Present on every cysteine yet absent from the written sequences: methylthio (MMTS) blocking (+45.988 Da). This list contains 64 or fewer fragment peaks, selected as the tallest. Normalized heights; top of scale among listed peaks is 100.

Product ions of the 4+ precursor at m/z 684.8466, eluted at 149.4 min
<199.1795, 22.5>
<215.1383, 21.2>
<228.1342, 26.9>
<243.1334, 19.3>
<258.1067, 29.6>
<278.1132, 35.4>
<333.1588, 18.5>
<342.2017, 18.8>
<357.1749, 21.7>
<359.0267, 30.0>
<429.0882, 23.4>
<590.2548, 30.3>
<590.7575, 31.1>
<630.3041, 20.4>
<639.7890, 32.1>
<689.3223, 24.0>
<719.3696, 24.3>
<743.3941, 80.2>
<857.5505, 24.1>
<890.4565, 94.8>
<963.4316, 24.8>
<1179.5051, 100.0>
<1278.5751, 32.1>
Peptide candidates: {"DTGKVELFVQEIVVSEEDSEKNNK": "highly likely, 90%"}
Chemical formula: C117H190N30O45
Monoisotopic mass: 2735.3501 Da
Precursor error: +2.6 ppm
Intensity explained: 80%
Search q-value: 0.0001
Protein match: Post-transcriptional regulator MKT1 (MKT1, P40850)
Species: Saccharomyces cerevisiae
Order not fixed by the main ion series: D1-E6, V9-I12, S15-E16, E17-D18, S19-K24
Peak annotations:
| m/z | ion |
|---|---|
| 215.1383 | int EL-CO |
| 228.1342 | int VQ |
| 243.1334 | int EL |
| 258.1067 | int QE |
| 342.2017 | int VEL |
| 357.1749 | int VQE |
| 590.2548 | y10++ |
| 590.7575 | y10++ 13C |
| 630.3041 | b6 |
| 639.7890 | y11++ |
| 689.3223 | y12++ |
| 719.3696 | y6 |
| 743.3941 | b7 |
| 890.4565 | b8 |
| 963.4316 | y8 |
| 1179.5051 | y10 |
| 1278.5751 | y11 |

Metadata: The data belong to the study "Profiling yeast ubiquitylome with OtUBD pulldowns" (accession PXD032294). This one is from Saccharomyces cerevisiae. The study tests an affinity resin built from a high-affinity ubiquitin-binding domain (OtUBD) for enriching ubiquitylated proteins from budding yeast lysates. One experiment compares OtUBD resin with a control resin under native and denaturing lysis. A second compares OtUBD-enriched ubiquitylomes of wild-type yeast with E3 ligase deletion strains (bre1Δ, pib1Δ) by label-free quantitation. Digestion of the proteins employed trypsin. Mass spectrometer used: Q Exactive.